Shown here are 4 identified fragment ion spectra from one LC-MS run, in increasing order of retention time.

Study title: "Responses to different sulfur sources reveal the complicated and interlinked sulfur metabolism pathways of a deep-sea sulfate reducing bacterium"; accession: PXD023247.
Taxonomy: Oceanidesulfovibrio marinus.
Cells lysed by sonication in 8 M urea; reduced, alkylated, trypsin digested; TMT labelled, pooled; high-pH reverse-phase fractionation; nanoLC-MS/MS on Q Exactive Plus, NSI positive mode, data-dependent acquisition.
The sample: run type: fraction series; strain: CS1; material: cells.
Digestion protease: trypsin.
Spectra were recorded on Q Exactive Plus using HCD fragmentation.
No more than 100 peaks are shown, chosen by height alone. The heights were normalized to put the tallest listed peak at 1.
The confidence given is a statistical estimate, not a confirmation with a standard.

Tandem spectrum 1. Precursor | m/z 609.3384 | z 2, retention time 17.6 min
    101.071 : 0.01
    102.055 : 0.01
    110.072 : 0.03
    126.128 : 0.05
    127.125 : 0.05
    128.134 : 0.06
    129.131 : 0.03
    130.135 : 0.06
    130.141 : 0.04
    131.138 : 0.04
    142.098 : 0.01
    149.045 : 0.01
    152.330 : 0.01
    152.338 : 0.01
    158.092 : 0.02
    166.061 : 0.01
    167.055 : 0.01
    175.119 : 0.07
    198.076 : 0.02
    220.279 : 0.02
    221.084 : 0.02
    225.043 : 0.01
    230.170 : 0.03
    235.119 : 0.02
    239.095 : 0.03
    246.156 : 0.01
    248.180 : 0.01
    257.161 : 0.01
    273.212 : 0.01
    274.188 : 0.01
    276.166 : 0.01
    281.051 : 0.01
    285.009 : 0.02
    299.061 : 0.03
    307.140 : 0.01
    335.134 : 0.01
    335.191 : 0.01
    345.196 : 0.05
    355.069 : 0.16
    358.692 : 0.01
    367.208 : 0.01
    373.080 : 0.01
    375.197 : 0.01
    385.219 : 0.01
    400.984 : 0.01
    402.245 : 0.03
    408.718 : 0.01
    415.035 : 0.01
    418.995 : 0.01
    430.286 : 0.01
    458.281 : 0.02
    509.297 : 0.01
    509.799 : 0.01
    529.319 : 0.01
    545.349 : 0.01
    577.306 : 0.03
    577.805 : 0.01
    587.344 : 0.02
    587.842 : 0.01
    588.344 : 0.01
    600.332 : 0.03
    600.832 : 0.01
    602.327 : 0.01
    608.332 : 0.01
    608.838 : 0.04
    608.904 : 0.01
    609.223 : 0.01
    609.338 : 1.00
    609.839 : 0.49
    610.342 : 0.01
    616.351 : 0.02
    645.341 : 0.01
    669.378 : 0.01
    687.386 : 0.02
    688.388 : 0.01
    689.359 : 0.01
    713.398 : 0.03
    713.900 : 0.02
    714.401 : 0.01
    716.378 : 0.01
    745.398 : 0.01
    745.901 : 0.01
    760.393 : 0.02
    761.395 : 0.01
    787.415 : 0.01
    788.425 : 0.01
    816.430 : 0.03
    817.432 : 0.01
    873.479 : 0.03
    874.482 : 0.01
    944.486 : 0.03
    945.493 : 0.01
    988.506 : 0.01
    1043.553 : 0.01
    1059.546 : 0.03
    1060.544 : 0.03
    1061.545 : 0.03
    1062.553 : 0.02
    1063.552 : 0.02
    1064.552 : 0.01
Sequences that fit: {"[TMT6plex]-DIASAEQVR": "99%"}
Share of listed intensity explained: 72% | Bonds covered: 8 of 8 | Species: Oceanidesulfovibrio marinus
Fragment assignments: 609.338 [prec²⁺], 609.839 [prec²⁺ isotope], 175.119 [y1], 130.135 [reporter], 128.134 [reporter], 345.196 [b1], 126.128 [reporter], 127.125 [reporter], 130.141 [reporter], 131.138 [reporter], 129.131 [reporter], 230.170 [intact tag], 816.430 [b6], 600.332 [prec-H2O²⁺], 944.486 [b7], 873.479 [y8], 402.245 [y3], 687.386 [b5], 760.393 [y7], 458.281 [b2], 158.092 [y1-NH3], 616.351 [b4], 529.319 [b3], 600.832 [prec-H2O²⁺ isotope], 874.482 [y8 isotope], 257.161 [y2-NH3], 102.055 [imm(E)], 430.286 [a2], 945.493 [b7 isotope], 689.359 [y6], 817.432 [b6 isotope], 101.071 [imm(Q)], 688.388 [b5 isotope], 274.188 [y2], 610.342 [prec²⁺ 2nd isotope], 1043.553 [b8], 669.378 [b5-H2O], 761.395 [y7 isotope], 602.327 [y5], 385.219 [y3-NH3]

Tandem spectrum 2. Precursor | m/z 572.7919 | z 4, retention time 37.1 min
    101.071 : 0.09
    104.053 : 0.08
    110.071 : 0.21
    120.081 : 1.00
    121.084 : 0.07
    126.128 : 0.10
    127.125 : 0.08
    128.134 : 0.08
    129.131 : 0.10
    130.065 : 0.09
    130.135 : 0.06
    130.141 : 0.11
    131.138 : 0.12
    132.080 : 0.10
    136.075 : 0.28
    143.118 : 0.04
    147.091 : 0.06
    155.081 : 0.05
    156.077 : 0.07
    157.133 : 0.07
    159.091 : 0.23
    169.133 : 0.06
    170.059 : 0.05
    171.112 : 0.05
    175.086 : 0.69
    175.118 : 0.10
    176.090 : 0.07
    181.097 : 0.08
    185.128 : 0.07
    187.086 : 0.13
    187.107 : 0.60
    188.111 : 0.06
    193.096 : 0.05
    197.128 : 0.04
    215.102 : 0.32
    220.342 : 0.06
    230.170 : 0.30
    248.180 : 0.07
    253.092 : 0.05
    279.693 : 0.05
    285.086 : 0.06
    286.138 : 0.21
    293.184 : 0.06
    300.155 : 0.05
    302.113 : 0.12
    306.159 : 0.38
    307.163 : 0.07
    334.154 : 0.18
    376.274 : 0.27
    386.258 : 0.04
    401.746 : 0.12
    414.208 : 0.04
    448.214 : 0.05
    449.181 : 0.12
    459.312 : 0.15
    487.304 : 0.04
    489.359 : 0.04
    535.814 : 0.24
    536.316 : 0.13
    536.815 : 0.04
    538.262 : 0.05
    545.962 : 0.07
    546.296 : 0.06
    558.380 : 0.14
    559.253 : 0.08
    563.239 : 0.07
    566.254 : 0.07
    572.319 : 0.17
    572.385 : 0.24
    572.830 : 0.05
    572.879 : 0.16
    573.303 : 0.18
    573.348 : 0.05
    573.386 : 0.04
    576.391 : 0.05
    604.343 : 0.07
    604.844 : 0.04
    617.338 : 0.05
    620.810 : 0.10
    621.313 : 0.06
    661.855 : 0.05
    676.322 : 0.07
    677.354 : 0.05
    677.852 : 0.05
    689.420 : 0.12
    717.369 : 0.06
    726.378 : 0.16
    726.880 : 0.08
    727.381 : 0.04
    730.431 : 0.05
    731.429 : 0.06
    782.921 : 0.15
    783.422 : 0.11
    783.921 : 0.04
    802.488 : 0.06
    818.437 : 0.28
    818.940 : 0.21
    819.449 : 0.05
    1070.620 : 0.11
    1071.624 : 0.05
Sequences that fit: {"[TMT6plex]-LM[Oxidation]LDNHYNGLPVIDSEGR": "85%", "something unlisted": "15%"}
Share of listed intensity explained: 16% | Bonds covered: 5 of 17 | Species: Oceanidesulfovibrio marinus
Fragment assignments: 230.170 [intact tag], 136.075 [imm(Y)], 110.071 [imm(H)], 131.138 [reporter], 130.141 [reporter], 129.131 [reporter], 175.118 [y1], 126.128 [reporter], 127.125 [reporter], 128.134 [reporter], 104.053 [imm(M)], 181.097 [y3²⁺], 563.239 [y5], 676.322 [y6], 130.135 [reporter], 448.214 [y4]

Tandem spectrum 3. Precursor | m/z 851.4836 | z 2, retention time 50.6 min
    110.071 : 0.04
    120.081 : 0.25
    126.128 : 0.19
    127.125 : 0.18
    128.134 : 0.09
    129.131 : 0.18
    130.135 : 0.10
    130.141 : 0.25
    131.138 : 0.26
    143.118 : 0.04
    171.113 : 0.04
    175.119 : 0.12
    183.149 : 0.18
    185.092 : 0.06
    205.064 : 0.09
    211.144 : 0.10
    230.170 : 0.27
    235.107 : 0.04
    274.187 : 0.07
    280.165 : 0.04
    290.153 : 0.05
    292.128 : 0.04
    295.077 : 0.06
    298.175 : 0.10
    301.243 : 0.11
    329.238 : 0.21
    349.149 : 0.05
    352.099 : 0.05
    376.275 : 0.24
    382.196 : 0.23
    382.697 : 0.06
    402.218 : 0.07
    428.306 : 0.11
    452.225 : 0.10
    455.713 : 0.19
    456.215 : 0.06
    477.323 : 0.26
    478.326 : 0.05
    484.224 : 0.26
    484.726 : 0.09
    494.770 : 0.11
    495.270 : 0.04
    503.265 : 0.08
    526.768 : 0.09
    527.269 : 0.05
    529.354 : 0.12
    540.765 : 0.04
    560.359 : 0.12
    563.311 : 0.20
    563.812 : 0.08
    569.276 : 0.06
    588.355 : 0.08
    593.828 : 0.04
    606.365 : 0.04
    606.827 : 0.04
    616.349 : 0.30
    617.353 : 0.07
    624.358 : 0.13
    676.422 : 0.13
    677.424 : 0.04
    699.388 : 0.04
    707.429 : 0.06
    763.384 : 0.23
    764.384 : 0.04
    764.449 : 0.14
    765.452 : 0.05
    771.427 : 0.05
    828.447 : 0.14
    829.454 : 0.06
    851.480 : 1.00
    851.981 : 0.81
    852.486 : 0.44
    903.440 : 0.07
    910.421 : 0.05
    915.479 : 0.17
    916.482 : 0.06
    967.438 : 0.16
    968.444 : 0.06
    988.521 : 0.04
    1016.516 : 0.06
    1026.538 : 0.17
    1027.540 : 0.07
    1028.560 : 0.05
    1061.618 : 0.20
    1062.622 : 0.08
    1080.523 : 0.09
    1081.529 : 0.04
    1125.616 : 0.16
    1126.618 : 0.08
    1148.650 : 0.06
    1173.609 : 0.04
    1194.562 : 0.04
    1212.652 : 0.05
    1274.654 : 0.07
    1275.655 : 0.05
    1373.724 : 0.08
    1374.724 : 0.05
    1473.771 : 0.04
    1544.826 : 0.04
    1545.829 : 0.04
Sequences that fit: {"[TMT6plex]-VVTFPPMQGLVER": "90%"}
Share of listed intensity explained: 45% | Bonds covered: 5 of 12
Fragment assignments: 851.480 [prec²⁺], 851.981 [prec²⁺ isotope], 852.486 [prec²⁺ 2nd isotope], 230.170 [intact tag], 131.138 [reporter], 120.081 [imm(F)], 130.141 [reporter], 329.238 [b1], 126.128 [reporter], 129.131 [reporter], 127.125 [reporter], 1026.538 [y9], 676.422 [b4], 529.354 [b3], 175.119 [y1], 428.306 [b2], 301.243 [a1], 130.135 [reporter], 128.134 [reporter], 1373.724 [y12], 1027.540 [y9 isotope], 1274.654 [y11], 1374.724 [y12 isotope], 1275.655 [y11 isotope], 1173.609 [y10], 677.424 [b4 isotope]

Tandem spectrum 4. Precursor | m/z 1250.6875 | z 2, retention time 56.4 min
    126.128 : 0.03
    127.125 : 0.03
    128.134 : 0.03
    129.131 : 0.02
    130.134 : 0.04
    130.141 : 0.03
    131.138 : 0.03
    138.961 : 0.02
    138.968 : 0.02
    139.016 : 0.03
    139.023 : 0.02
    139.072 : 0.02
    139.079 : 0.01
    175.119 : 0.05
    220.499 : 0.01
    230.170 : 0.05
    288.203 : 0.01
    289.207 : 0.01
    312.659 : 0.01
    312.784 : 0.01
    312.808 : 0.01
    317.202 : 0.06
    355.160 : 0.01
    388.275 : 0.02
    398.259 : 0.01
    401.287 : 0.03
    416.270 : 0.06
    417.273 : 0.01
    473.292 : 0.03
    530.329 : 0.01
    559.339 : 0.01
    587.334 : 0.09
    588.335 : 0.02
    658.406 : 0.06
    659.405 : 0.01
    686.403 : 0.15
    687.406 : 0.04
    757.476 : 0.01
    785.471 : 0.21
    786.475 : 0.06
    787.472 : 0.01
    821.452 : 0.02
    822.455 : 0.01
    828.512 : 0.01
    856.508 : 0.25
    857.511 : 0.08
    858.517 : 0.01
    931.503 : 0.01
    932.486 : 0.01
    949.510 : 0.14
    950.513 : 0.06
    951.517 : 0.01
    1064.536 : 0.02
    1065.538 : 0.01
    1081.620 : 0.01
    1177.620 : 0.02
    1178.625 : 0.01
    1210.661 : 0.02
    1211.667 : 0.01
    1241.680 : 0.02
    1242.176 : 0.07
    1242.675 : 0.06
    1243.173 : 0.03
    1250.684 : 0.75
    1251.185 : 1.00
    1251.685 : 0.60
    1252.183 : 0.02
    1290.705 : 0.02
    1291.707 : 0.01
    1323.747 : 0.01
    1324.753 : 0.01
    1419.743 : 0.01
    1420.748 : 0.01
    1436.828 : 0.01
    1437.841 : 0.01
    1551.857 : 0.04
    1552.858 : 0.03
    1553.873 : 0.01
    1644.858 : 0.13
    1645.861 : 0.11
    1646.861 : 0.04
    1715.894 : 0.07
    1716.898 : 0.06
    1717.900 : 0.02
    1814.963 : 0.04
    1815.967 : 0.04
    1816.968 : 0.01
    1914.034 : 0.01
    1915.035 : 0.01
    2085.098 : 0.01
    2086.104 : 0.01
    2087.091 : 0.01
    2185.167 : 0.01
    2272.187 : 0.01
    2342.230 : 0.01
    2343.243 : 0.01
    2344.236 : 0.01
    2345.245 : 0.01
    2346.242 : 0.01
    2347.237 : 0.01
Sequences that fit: {"[TMT6plex]-SVGNVVAPQEIIDQYGAEILR": "99%"}
Share of listed intensity explained: 96% | Bonds covered: 17 of 20 | Species: Oceanidesulfovibrio marinus
Fragment assignments: 1251.185 [prec²⁺ isotope], 1250.684 [prec²⁺], 1251.685 [prec²⁺ 2nd isotope], 856.508 [b7], 785.471 [b6], 686.403 [b5], 949.510 [y8], 1644.858 [y14], 1645.861 [y14 isotope], 587.334 [b4], 857.511 [b7 isotope], 1242.176 [prec-NH3²⁺], 1715.894 [y15], 1242.675 [prec-NH3²⁺ isotope], 786.475 [b6 isotope], 1716.898 [y15 isotope], 416.270 [b2], 658.406 [a5], 317.202 [b1], 950.513 [y8 isotope], 175.119 [y1], 230.170 [intact tag], 1551.857 [b13], 1814.963 [y16], 130.134 [reporter], 687.406 [b5 isotope], 1815.967 [y16 isotope], 1646.861 [y14 2nd isotope], 126.128 [reporter], 1243.173 [prec-NH3²⁺ 2nd isotope], 127.125 [reporter], 1552.858 [b13 isotope], 401.287 [y3], 128.134 [reporter], 473.292 [b3], 131.138 [reporter], 130.141 [reporter], 129.131 [reporter], 1064.536 [y9], 1241.680 [prec-H2O²⁺], 388.275 [a2], 1252.183 [prec²⁺ 3rd isotope], 1177.620 [y10], 1717.900 [y15 2nd isotope], 588.335 [b4 isotope], 1290.705 [y11], 1210.661 [b10], 821.452 [y7], 2086.104 [y19 isotope], 659.405 [a5 isotope], 1816.968 [y16 2nd isotope], 757.476 [a6], 2085.098 [y19], 932.486 [y8-NH3], 289.207 [a1], 1323.747 [b11], 858.517 [b7 2nd isotope], 828.512 [a7], 1436.828 [b12], 1065.538 [y9 isotope], 1291.707 [y11 isotope], 288.203 [y2], 1553.873 [b13 2nd isotope], 559.339 [a4], 1081.620 [b9], 1914.034 [y17], 951.517 [y8 2nd isotope], 787.472 [b6 2nd isotope], 1178.625 [y10 isotope], 1324.753 [b11 isotope], 1915.035 [y17 isotope], 1211.667 [b10 isotope], 1419.743 [y12], 1437.841 [b12 isotope], 530.329 [y4], 398.259 [b2-H2O], 2087.091 [y19 2nd isotope], 417.273 [b2 isotope], 822.455 [y7 isotope], 931.503 [y8-H2O], 1420.748 [y12 isotope], 355.160 [internal PQE]